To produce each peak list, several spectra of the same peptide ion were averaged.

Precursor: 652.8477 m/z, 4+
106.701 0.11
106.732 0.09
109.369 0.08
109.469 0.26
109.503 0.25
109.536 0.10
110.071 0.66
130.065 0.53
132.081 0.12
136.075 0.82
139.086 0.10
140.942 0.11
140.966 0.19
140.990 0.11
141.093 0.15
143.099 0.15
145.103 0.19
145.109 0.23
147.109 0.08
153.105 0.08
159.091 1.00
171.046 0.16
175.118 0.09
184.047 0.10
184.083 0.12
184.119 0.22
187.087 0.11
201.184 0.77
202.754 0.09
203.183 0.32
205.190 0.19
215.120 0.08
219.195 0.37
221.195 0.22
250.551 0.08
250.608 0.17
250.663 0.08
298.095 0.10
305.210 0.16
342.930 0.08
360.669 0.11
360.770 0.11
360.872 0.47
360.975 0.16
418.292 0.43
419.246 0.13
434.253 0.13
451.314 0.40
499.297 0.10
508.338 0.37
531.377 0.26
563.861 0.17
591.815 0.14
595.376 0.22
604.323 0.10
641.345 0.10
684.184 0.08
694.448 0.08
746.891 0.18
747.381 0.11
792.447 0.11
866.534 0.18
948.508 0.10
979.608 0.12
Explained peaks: {"451.314": "y1 +K(itraq8)", "508.338": "y2 +G", "595.376": "y3 +S", "418.292": "b1 +(itraq8)-I", "531.377": "b2 +L", "694.448": "b3 +Y", "866.534": "b5 +TA", "979.608": "b6 +L", "746.891": "b10++", "110.071": "immonium H", "136.075": "immonium Y", "159.091": "immonium W", "305.210": "whole tag", "747.381": "b10++ 13C"}
Putative peptide: (itraq8)-ILYTALC(cam)HTDAYTWSGK(itraq8)
ID confidence: confident
Other candidates: n/a
Molecular formula: C105[13C]14H182N28[15N]2O33S; Calculated monoisotopic mass: 2607.3617 Da; Bonds covered: 9 of 16; From protein: Alcohol dehydrogenase class-3 (ADH2, Q96533); Order not shown by the fragments: T4-A5, C7-D10, A11-W14

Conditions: Organism of origin: Arabidopsis thaliana. Peptides were fragmented with HCD.